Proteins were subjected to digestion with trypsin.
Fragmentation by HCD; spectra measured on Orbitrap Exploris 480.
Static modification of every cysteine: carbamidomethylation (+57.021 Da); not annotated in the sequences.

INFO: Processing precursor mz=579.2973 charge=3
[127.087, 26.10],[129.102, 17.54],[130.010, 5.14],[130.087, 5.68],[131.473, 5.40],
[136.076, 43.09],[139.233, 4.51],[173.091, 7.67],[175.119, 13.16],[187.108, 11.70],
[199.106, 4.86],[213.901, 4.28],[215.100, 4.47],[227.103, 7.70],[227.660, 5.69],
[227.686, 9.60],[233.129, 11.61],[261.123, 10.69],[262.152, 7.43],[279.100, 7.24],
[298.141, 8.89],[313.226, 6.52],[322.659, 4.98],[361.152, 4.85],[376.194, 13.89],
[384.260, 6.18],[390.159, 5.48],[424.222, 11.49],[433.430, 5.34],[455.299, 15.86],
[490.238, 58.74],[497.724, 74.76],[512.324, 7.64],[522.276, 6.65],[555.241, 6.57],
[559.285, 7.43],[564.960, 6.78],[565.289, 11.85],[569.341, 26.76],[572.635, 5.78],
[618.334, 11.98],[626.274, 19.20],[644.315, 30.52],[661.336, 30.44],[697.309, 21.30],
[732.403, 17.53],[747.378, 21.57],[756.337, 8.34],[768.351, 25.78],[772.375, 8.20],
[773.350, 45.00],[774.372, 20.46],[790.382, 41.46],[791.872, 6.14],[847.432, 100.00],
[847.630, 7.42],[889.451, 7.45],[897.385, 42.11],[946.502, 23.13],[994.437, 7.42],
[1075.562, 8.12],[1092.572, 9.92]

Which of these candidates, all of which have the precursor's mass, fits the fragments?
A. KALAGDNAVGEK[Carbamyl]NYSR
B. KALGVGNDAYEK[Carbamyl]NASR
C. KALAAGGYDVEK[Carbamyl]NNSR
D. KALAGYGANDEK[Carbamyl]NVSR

C
Count of matched b and y ions: 4 for A, 5 for B, 17 for C and 5 for D.

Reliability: 0.90
Assigned peaks: 136.076 [Imm-Y]; 175.119 [y1]; 262.152 [y2]; 279.100 [internal-YD]; 313.226 [b3]; 322.659 [y5-NH3(2+)]; 376.194 [y3]; 384.260 [b4]; 424.222 [b9(2+)]; 455.299 [b5]; 490.238 [y4]; 512.324 [b6]; 569.341 [b7]; 644.315 [y5-NH3]; 661.336 [y5]; 732.403 [b8]; 772.375 [y6-H2O]; 773.350 [y6-NH3]; 790.382 [y6]; 847.432 [b9]; 889.451 [y7]; 946.502 [b10]; 1075.562 [b11]